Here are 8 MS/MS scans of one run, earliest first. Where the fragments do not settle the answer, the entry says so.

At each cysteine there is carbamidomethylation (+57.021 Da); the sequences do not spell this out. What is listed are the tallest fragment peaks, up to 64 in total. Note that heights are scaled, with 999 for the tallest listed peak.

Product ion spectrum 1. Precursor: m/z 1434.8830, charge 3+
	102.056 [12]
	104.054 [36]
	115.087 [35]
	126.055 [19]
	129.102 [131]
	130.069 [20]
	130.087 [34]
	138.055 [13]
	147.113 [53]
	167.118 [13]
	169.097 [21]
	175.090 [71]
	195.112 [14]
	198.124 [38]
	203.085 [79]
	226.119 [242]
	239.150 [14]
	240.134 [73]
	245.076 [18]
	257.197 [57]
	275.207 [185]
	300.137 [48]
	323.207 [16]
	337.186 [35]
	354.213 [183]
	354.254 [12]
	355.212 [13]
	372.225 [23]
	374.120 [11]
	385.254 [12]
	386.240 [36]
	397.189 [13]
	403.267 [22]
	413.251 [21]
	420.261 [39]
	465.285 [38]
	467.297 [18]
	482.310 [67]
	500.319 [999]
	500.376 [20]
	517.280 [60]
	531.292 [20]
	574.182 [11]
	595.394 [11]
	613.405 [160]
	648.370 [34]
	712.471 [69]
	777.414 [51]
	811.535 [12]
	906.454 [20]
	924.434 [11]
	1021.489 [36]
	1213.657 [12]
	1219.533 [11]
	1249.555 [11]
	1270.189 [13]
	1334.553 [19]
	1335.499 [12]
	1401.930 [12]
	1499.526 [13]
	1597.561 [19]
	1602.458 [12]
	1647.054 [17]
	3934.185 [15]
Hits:
* MAPPPKEVEEDS[+79.9663]EDEEMS[+79.9663]EDEEDDS[+79.9663]SGEEVVIPQKK (35%)
* MAPPPKEVEEDS[+79.9663]EDEEMSEDEEDDS[+79.9663]S[+79.9663]GEEVVIPQKK (10%)
* MAPPPKEVEEDS[+79.9663]EDEEMS[+79.9663]EDEEDDSS[+79.9663]GEEVVIPQKK (10%)
* MAPPPKEVEEDSEDEEMS[+79.9663]EDEEDDS[+79.9663]S[+79.9663]GEEVVIPQKK (10%)
* none of these (35%)
Too few site-determining ions to place the modification firmly.
Fragment annotation (top candidate): 147.11 [y1] | 275.21 [y2] | 403.27 [y3] | 500.32 [y4] | 613.41 [y5] | 712.47 [y6] | 811.54 [y7] | 203.09 [b2] | 300.14 [b3] | 397.19 [b4] | 129.10 [y1-H2O] | 130.09 [y1-NH3] | 257.20 [y2-H2O] | 385.25 [y3-H2O] | 386.24 [y3-NH3] | 482.31 [y4-H2O] | 175.09 [a2] | 167.12 [int(PP-CO)] | 169.10 [int(AP)] | 195.11 [int(PP)] | 198.12 [int(PQ-CO)] | 226.12 [int(PQ)] | 245.08 [int(ED)] | 323.21 [int(PPK)] | 354.21 [int(PQK)] | 374.12 [int(EED)] | 420.26 [int(PPPK)] | 467.30 [int(IPQK)] | 648.37 [int(PPPKEV)] | 102.06 [immonium E] | 104.05 [immonium M]

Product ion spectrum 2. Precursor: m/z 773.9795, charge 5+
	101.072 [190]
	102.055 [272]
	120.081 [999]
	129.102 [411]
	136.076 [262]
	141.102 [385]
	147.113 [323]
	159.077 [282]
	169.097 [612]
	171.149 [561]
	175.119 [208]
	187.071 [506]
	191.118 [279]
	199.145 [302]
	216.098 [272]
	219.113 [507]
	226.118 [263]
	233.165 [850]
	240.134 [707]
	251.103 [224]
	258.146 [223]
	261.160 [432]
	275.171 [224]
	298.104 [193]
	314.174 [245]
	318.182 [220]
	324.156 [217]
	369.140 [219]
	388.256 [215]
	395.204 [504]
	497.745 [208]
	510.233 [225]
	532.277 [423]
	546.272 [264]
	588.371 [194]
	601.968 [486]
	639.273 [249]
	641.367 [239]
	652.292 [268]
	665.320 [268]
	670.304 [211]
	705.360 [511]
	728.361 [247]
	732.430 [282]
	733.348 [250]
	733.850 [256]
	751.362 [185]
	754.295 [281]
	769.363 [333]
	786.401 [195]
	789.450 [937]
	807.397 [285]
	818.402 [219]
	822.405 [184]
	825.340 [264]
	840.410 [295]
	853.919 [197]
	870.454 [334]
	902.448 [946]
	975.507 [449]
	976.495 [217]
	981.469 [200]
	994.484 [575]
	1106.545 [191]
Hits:
* IFPPETSAS[+79.9663]VAATPPPSTASAPAAVNSSASADKPLSNM[+15.9949]K with an M+2 precursor (20%)
* IFPPETS[+79.9663]ASVAATPPPSTASAPAAVNSSASADKPLSNM[+15.9949]K with an M+2 precursor (15%)
* IFPPETSASVAAT[+79.9663]PPPSTASAPAAVNSSASADKPLSNM[+15.9949]K with an M+2 precursor (15%)
* IFPPET[+79.9663]SASVAATPPPSTASAPAAVNSSASADKPLSNM[+15.9949]K with an M+2 precursor (5%)
* none of these (45%)
Too few site-determining ions to place the modification firmly.
Fragment annotation (top candidate): 147.11 [y1] | 705.36 [y6] | 1106.55 [y10] | 733.35 [y14++] | 818.40 [y16++] | 853.92 [y17++] | 902.45 [y18++] | 601.97 [y18+++] | 981.47 [y20++] | 261.16 [b2] | 129.10 [y1-H2O] | 786.40 [y16-CH4SO++] | 870.45 [y18-CH4SO++] | 233.17 [a2] | 240.13 [int(APA)] | 324.16 [int(PPE)] | 102.06 [immonium E] | 120.08 [immonium F] | 733.85 [y14++ isotope]

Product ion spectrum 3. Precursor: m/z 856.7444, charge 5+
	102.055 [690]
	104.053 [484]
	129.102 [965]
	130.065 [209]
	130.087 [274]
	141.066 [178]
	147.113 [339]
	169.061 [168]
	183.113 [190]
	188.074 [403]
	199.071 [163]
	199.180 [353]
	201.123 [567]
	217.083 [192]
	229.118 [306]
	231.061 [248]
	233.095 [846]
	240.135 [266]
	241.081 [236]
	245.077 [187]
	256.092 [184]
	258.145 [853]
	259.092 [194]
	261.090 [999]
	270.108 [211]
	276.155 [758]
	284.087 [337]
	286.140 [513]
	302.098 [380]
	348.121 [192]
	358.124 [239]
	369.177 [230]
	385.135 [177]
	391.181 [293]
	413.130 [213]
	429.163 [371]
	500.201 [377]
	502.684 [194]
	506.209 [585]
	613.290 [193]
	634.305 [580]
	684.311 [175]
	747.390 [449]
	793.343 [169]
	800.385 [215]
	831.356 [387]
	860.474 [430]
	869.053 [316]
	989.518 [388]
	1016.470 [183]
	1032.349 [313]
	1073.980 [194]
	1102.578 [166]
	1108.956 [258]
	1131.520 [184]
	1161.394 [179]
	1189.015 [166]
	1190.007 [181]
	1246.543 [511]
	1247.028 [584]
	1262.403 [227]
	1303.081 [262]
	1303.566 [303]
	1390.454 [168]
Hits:
* MESEGGADDS[+79.9663]AEEGDLLDDDDNEDRGDDQLELIKDDEK with an M+2 precursor (90%)
* MES[+79.9663]EGGADDSAEEGDLLDDDDNEDRGDDQLELIKDDEK with an M+2 precursor (10%)
Too few site-determining ions to place the modification firmly.
PTMs: phosphorylation on S10
Monoisotopic mass: 4276.6758 Da
Backbone bonds with an ion: 16 of 37
Organism: Homo sapiens
Order not fixed by the main ion series: M1-E2, E4-L16, N22-L30
Fragment annotation (top candidate): 147.11 [y1] | 276.16 [y2] | 391.18 [y3] | 506.21 [y4] | 634.31 [y5] | 747.39 [y6] | 860.47 [y7] | 989.52 [y8] | 1016.47 [y17++] | 1073.98 [y18++] | 1131.52 [y19++] | 1189.02 [y20++] | 1246.54 [y21++] | 831.36 [y21+++] | 1303.08 [y22++] | 869.05 [y22+++] | 261.09 [b2] | 348.12 [b3] | 129.10 [y1-H2O] | 130.09 [y1-NH3] | 258.15 [y2-H2O] | 1032.35 [b11-H3PO4] | 1161.39 [b12-H3PO4] | 233.10 [a2] | 199.07 [int(ES-H2O)] | 201.12 [int(DL-CO)] | 217.08 [int(ES)] | 229.12 [int(DL)] | 231.06 [int(DD)] | 241.08 [int(EE-H2O)] | 245.08 [int(ED)] | 259.09 [int(EE)] | 286.14 [int(GDL)] | 302.10 [int(ADD)] | 102.06 [immonium E] | 104.05 [immonium M]

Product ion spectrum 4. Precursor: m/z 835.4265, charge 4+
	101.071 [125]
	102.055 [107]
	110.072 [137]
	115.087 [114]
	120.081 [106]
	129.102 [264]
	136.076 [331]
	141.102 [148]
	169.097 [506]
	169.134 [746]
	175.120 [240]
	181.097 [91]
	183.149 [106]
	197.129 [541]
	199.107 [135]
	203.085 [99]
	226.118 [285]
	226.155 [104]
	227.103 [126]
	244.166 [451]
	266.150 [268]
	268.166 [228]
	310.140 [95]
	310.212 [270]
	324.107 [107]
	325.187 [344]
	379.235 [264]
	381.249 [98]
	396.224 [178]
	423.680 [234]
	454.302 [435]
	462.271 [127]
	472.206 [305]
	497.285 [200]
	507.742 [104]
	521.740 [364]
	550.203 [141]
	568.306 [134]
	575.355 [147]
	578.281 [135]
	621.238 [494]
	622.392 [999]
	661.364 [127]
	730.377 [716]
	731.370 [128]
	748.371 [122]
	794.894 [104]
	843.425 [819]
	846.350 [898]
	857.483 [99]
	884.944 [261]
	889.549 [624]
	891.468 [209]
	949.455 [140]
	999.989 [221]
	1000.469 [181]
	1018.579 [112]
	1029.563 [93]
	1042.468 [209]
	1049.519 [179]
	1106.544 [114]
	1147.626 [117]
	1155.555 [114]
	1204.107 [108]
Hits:
* TAPVQAPPAPVIVTET[+79.9663]PEPAMTSGVYRPPGAR with an M+1 precursor (90%)
PTMs: phosphorylation on T16
Monoisotopic mass: 3336.6578 Da
Backbone bonds with an ion: 7 of 31
Organism: Homo sapiens
Order not fixed by the main ion series: T1-A6, P7-V11, I12-T16, P19-R27, P28-A31
Fragment annotation: 175.12 [y1] | 497.29 [y5] | 730.38 [y14++] | 794.89 [y15++] | 843.43 [y16++] | 568.31 [b6] | 1029.56 [b11] | 884.94 [y17-H3PO4++] | 949.46 [y18-H3PO4++] | 999.99 [y19-H3PO4++] | 1049.52 [y20-H3PO4++] | 1204.11 [y23-H3PO4++] | 226.12 [int(PGA)] | 266.15 [int(APP)] | 268.17 [int(APV)] | 310.21 [int(PVI)] | 325.19 [int(PVQ)] | 381.25 [int(APVI)] | 396.22 [int(APVQ)] | 462.27 [int(PPAPV)] | 575.36 [int(PPAPVI)] | 101.07 [immonium Q] | 102.06 [immonium E] | 136.08 [immonium Y]

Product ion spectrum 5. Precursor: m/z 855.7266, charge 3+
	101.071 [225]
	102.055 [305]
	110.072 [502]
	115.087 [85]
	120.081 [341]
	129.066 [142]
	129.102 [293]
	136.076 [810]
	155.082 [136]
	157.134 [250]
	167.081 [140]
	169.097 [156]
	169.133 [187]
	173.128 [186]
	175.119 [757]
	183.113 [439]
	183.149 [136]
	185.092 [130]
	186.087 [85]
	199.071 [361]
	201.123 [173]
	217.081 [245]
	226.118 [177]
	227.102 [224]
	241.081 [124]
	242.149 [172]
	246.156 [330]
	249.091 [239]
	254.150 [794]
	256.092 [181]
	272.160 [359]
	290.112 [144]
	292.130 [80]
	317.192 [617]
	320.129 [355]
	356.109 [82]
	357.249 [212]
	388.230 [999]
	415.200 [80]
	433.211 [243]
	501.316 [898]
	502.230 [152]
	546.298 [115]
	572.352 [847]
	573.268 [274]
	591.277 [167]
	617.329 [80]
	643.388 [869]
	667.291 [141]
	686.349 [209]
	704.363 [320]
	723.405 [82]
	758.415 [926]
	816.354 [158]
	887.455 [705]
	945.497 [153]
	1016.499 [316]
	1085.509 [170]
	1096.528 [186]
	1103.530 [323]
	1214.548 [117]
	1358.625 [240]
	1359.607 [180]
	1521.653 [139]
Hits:
* LSAITM[+15.9949]ALQYGS[+79.9663]ESEEDAALAAAR with an M+1 precursor (75%)
* LSAITM[+15.9949]ALQYGSES[+79.9663]EEDAALAAAR with an M+1 precursor (20%)
Too few site-determining ions to place the modification firmly.
Organism: Homo sapiens
Fragment annotation (top candidate): 175.12 [y1] | 246.16 [y2] | 317.19 [y3] | 388.23 [y4] | 501.32 [y5] | 572.35 [y6] | 643.39 [y7] | 758.42 [y8] | 887.46 [y9] | 1016.50 [y10] | 1103.53 [y11] | 201.12 [b2] | 272.16 [b3] | 704.36 [b7] | 945.50 [b9] | 1358.63 [y14-H3PO4] | 183.11 [b2-H2O] | 254.15 [b3-H2O] | 686.35 [b7-H2O] | 173.13 [a2] | 199.07 [int(ES-H2O)] | 217.08 [int(ES)] | 242.15 [int(LQ)] | 249.09 [int(TM[+15.9949])] | 292.13 [int(QY)] | 320.13 [int(TM[+15.9949]A)] | 433.21 [int(AITM[+15.9949])] | 101.07 [immonium Q] | 102.06 [immonium E] | 136.08 [immonium Y]

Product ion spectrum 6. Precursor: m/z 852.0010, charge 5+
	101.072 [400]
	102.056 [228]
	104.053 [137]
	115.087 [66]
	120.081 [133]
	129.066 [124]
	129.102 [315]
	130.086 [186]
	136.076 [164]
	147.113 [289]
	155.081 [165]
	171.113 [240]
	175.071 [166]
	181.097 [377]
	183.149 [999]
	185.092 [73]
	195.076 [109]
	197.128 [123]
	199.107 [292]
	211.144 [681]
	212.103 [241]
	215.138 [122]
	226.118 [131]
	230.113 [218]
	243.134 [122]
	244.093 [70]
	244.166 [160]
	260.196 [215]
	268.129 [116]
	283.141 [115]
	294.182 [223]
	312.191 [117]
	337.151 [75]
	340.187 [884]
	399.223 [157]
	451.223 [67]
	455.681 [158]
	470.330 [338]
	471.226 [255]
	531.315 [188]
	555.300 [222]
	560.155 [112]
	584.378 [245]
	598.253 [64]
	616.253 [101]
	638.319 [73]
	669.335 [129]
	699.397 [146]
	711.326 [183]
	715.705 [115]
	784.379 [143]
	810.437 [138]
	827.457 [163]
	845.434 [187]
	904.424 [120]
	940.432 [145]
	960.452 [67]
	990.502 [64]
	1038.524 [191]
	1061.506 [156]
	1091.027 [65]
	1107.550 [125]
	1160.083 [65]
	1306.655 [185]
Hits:
* SSS[+79.9663]PTSSLTQPIEMPTLSSS[+79.9663]PTEERPTVGPGQQDNPLLK with an M+2 precursor (25%)
* SSS[+79.9663]PTSSLTQPIEMPTLS[+79.9663]SSPTEERPTVGPGQQDNPLLK with an M+2 precursor (10%)
* SSS[+79.9663]PTSSLTQPIEMPTLSS[+79.9663]SPTEERPTVGPGQQDNPLLK with an M+2 precursor (5%)
* SSSPTS[+79.9663]SLTQPIEMPTLSSS[+79.9663]PTEERPTVGPGQQDNPLLK with an M+2 precursor (5%)
* none of these (55%)
Too few site-determining ions to place the modification firmly.
Fragment annotation (top candidate): 147.11 [y1] | 260.20 [y2] | 470.33 [y4] | 584.38 [y5] | 699.40 [y6] | 827.46 [y7] | 555.30 [y10++] | 810.44 [y15++] | 1038.52 [y19++] | 175.07 [b2] | 129.10 [y1-H2O] | 130.09 [y1-NH3] | 1160.08 [y22-H3PO4++] | 244.09 [b3-H3PO4] | 616.25 [b7-H3PO4] | 212.10 [int(GPG)] | 283.14 [int(PGQ)] | 294.18 [int(PTL-H2O)] | 312.19 [int(PTL)] | 340.19 [int(PIE)] | 399.22 [int(PTLS)] | 471.23 [int(PIEM)] | 101.07 [immonium Q] | 102.06 [immonium E] | 104.05 [immonium M]

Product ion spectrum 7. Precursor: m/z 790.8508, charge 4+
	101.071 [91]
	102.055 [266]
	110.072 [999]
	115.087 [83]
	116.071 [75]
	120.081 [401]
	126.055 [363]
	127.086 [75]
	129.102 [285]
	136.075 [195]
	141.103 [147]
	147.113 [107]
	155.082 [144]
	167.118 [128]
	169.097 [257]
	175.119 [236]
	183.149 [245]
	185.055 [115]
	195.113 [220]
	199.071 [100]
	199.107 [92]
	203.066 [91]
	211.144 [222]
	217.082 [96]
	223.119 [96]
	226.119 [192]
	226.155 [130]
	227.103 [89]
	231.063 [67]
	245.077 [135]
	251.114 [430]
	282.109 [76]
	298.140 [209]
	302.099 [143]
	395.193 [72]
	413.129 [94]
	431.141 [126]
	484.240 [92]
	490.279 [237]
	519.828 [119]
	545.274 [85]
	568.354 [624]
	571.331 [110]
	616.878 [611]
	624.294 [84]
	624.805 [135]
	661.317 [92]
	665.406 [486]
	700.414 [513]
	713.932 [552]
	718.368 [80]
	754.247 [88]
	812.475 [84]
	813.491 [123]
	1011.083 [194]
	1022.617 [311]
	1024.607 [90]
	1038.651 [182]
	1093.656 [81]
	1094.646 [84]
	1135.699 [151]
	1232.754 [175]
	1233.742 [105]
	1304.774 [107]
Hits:
* DDPS[+79.9663]DVT[+79.9663]DEDEGPAEPPPPPKLPLPAFR with an M+2 precursor (90%)
PTMs: phosphorylation on S4 and phosphorylation on T7
Monoisotopic mass: 3157.3570 Da
Backbone bonds with an ion: 10 of 27
Organism: Homo sapiens
Order not fixed by the main ion series: P3-E15, P20-K21, P23-L24, P25-F27
Fragment annotation: 175.12 [y1] | 490.28 [y4] | 700.41 [y6] | 813.49 [y7] | 1038.65 [y9] | 519.83 [y9++] | 1135.70 [y10] | 568.35 [y10++] | 1232.75 [y11] | 616.88 [y11++] | 665.41 [y12++] | 713.93 [y13++] | 231.06 [b2] | 203.07 [a2] | 226.12 [int(GPA)] | 298.14 [int(PAE)] | 302.10 [int(DEG)] | 395.19 [int(PAEP)] | 431.14 [int(EDEG)] | 102.06 [immonium E] | 120.08 [immonium F]

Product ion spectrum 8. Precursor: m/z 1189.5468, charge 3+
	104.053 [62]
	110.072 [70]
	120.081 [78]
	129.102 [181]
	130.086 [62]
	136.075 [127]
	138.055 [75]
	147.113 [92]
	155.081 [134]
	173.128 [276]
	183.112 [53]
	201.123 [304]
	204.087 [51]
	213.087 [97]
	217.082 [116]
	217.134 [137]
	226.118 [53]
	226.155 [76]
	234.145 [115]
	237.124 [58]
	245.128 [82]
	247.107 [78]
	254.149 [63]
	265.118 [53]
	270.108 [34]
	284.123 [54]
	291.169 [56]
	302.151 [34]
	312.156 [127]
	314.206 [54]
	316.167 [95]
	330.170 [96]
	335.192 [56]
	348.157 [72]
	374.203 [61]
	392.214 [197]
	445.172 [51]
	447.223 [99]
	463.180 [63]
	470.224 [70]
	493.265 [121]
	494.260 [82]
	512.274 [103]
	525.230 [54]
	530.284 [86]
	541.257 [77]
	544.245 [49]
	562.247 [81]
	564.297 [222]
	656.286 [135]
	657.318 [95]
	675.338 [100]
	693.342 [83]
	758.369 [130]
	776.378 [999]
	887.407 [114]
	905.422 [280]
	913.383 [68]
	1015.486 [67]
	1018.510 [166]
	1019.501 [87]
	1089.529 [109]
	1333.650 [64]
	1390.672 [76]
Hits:
* TVLDTYPGVS[+79.9663]EADAGETLSSTGPFALEPDATGTSK with an M+2 precursor (35%)
* TVLDTYPGVSEADAGETLS[+79.9663]STGPFALEPDATGTSK with an M+2 precursor (20%)
* TVLDTYPGVSEADAGETLSS[+79.9663]TGPFALEPDATGTSK with an M+2 precursor (15%)
* TVLDTYPGVSEADAGET[+79.9663]LSSTGPFALEPDATGTSK with an M+2 precursor (10%)
* none of these (20%)
Too few site-determining ions to place the modification firmly.
Organism: Homo sapiens
Fragment annotation (top candidate): 147.11 [y1] | 234.15 [y2] | 335.19 [y3] | 392.21 [y4] | 493.27 [y5] | 564.30 [y6] | 776.38 [y8] | 905.42 [y9] | 1018.51 [y10] | 1089.53 [y11] | 1333.65 [y13] | 1390.67 [y14] | 201.12 [b2] | 314.21 [b3] | 530.28 [b5] | 693.34 [b6] | 129.10 [y1-H2O] | 130.09 [y1-NH3] | 374.20 [y4-H2O] | 758.37 [y8-H2O] | 887.41 [y9-H2O] | 183.11 [b2-H2O] | 512.27 [b5-H2O] | 675.34 [b6-H2O] | 173.13 [a2] | 155.08 [int(PG)] | 213.09 [int(PD)] | 217.08 [int(DT)] | 217.13 [int(PF-CO)] | 237.12 [int(TY-CO)] | 245.13 [int(PF)] | 247.11 [int(TY-H2O)] | 254.15 [int(PGV)] | 265.12 [int(TY)] | 284.12 [int(PDA)] | 302.15 [int(GPF)] | 316.17 [int(PFA)] | 120.08 [immonium F] | 136.08 [immonium Y]

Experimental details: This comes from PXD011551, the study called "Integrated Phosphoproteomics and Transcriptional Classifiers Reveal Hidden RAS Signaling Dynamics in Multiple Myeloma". Sample from Homo sapiens. Sample details: health: multiple myeloma; strain: MM.1S; extract: phosphopeptide enrichment (Fe3+-IMAC). Protease used: trypsin. These are HCD spectra acquired on Q Exactive Plus.